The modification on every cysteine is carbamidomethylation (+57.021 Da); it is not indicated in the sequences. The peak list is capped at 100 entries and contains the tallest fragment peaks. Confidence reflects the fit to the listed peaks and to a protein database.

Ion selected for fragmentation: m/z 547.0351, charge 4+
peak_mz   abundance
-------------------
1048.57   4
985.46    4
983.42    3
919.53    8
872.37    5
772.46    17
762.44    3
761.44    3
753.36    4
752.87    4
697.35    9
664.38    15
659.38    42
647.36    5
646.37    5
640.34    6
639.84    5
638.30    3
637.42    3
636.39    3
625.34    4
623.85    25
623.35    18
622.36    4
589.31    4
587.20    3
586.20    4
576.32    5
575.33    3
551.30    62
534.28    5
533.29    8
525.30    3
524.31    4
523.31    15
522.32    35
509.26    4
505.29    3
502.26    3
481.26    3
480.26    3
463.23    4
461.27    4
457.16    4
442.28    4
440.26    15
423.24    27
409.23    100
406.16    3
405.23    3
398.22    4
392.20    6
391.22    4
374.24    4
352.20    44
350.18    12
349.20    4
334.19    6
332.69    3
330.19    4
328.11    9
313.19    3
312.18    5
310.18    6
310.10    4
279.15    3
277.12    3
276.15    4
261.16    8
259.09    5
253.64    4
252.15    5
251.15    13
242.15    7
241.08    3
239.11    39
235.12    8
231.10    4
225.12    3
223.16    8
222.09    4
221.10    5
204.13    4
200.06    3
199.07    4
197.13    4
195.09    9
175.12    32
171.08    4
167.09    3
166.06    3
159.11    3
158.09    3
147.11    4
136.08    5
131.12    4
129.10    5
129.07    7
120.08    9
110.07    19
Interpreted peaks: 409.23 [y3], 551.30 [b5], 352.20 [b3], 659.38 [y5], 239.11 [b2], 522.32 [y4], 175.12 [y1], 423.24 [b4], 110.07 [imm H], 772.46 [y6], 664.38 [b6], 251.15 [internal-HL], 697.35 [y11++], 120.08 [imm F], 533.29 [b5-H2O], 919.53 [y7], 235.12 [internal-PH], 223.16 [internal-HL-CO], 242.15 [internal-QL], 640.34 [y10++ isotope], 334.19 [b3-H2O], 392.20 [y3-NH3], 646.37 [b6-H2O], 647.36 [b6-NH3], 639.84 [y10++], 312.18 [y2], 221.10 [b2-H2O], 259.09 [internal-EE], 391.22 [y3-H2O], 398.22 [internal-FLH], 752.87 [y12-NH3++], 1048.57 [y8], 231.10 [internal-TE], 330.19 [y5++], 589.31 [y9++], 276.15 [b5++], 405.23 [b4-H2O], 406.16 [internal-EEF], 313.19 [internal-LAQ], 332.69 [b6++], 277.12 [internal-EF], 636.39 [a6], 158.09 [y1-NH3], 241.08 [internal-EE-H2O], 505.29 [y4-NH3]
Interpretation: THLAQLQN(+0.98)TEEFLHLPHR
Confidence in the match: 0.95
Chemical formula: C97H149N29O29
Bonds covered: 16 of 17
Source protein: Kelch repeat and BTB domain-containing protein 4 (KBTBD4, Q9NVX7)
Protein positions: 188-205
Taxon: Homo sapiens
Precursor neutral mass: 2184.111 Da

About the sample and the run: Sampled organism(s): Homo sapiens. Digestion protease: trypsin. Fragmentation was done with HCD.